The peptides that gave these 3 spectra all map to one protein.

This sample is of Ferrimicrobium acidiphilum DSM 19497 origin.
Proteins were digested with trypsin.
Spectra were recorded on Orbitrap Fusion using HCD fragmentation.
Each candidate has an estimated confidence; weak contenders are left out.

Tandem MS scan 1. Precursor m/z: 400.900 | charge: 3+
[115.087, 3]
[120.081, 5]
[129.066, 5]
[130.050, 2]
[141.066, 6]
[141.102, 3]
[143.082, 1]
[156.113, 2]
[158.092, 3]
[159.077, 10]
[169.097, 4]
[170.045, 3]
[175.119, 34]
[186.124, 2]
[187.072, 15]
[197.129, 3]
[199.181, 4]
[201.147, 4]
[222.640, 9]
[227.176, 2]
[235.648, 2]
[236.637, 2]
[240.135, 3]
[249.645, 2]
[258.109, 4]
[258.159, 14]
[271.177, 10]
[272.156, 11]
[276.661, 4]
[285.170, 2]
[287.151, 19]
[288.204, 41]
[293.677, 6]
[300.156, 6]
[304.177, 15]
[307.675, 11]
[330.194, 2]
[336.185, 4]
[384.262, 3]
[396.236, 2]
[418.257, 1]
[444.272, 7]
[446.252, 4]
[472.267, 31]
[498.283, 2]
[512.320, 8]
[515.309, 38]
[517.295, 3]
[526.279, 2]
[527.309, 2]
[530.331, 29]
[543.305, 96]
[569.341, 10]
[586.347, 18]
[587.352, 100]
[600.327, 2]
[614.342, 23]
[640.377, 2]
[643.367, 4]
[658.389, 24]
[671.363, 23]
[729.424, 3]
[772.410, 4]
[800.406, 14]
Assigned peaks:
mz,ion
175.119,y1 +R
288.204,y2 +I
201.147,y3²⁺ +I
530.331,y4 +E
587.352,y5 +G
658.389,y6 +A
729.424,y7 +A
527.309,y10²⁺ +RPA
304.177,b2 +FR
472.267,b4 +PA
236.637,b4²⁺
543.305,b5 +A
272.156,b5²⁺
614.342,b6 +A
307.675,b6²⁺
671.363,b7 +G
336.185,b7²⁺
800.406,b8 +E
158.092,y1-NH3
271.177,y2-NH3
384.262,y3-NH3
512.320,y4-H2O
569.341,y5-H2O
640.377,y6-H2O
287.151,b2-NH3
526.279,b5-NH3
444.272,a4
515.309,a5
586.347,a6
643.367,a7
772.410,a8
115.087,internal-AA-CO
129.066,internal-AG
141.102,internal-PA-CO
143.082,internal-AA
159.077,internal-GE-CO
169.097,internal-PA
187.072,internal-GE
199.181,internal-II-CO
227.176,internal-II
240.135,internal-PAA
258.109,internal-AGE
300.156,internal-GEI
396.236,internal-RPAA
120.081,imm(F)
Best candidate: FRPAAAGEIIR
Confidence: confident

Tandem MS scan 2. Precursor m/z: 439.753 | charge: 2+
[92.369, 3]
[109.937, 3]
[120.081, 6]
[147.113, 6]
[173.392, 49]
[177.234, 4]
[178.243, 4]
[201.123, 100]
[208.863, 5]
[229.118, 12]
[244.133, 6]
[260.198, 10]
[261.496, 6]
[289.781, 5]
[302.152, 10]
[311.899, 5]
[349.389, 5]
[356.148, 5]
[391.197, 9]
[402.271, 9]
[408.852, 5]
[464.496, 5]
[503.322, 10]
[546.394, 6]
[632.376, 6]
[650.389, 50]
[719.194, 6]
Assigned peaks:
mz,ion
147.113,y1 +K
260.198,y2 +I
402.271,y4 +AA
503.322,y5 +T
650.389,y6 +F
229.118,b2 +DI
632.376,y6-H2O
201.123,a2
391.197,internal-FTAA
120.081,imm(F)
Best candidate: DIFTAAIK
Confidence: confident

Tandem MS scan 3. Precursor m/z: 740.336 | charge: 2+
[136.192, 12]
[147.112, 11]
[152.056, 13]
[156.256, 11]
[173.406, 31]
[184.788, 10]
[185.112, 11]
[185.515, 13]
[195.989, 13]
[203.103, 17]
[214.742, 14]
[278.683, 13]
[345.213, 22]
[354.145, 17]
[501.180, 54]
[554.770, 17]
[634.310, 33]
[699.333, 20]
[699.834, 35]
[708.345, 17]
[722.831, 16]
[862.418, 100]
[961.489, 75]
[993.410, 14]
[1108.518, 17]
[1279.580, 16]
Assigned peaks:
mz,ion
147.112,y1 +K
345.213,y3 +PT
634.310,y6 +DSS
862.418,y8 +DL
961.489,y9 +V
1108.518,y10 +M(+15.99)
554.770,y10²⁺
1279.580,y12 +GN
354.145,b4-H2O
501.180,b5-H2O
Best candidate: EAGNM(+15.99)VDLDSSPTK
Confidence: confident

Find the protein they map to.
Potassium-transporting ATPase ATP-binding subunit (kdpB2, A0A0D8FT20).

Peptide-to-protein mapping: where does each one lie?
DIFTAAIK (20-27), EAGNMVDLDSSPTK (541-554), FRPAAAGEIIR (638-648).

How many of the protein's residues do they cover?
The peptides cover 33 of the 679 residues, i.e. 5%.